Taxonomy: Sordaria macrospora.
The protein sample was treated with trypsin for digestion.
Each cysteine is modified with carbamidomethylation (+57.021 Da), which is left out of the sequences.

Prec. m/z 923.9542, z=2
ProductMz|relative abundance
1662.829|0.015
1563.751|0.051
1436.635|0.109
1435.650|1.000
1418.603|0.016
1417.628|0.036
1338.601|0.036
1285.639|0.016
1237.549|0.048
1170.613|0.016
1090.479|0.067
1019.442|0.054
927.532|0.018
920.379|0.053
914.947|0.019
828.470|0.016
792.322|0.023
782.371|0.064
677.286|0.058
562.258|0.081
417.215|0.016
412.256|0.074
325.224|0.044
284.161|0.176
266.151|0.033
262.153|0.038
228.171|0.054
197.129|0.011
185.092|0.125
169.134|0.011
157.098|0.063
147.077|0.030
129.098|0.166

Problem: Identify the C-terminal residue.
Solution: Arginine, i.e. R.

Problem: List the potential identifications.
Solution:
1. SPVKPTFAVQDDNGESR (0.99)

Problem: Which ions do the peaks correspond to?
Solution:
- y_2, 262.153
- y_5, 562.258
- y_6, 677.286
- y_7, 792.322
- y_8, 920.379
- y_9, 1019.442
- y_10, 1090.479
- y_11, 1237.549
- y_12, 1338.601
- y_13, 1435.650
- y_14, 1563.751
- y_14++, 782.371
- y_15, 1662.829
- b_2, 185.092
- b_3, 284.161
- b_4, 412.256
- b_8, 828.470
- b_9, 927.532
- b_11, 1170.613
- b_12, 1285.639
- y_13-H2O, 1417.628
- y_13-NH3, 1418.603
- b_3-H2O, 266.151
- a_2, 157.098
- prec-H2O++, 914.947
- internal PV-CO, 169.134
- internal PV, 197.129
- internal VK, 228.171
- internal PVK, 325.224
- internal PTFA, 417.215

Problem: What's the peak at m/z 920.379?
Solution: m/z 920.379 is due to y_8, that is, the last 8 residues (QDDNGESR), charge 1+.

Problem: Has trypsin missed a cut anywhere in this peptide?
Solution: Count: 0.

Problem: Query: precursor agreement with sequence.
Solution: A theoretical m/z of 923.9501 puts the error at +4.4 ppm.

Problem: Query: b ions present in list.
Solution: b2, b3, b4, b8, b9, b11 and b12.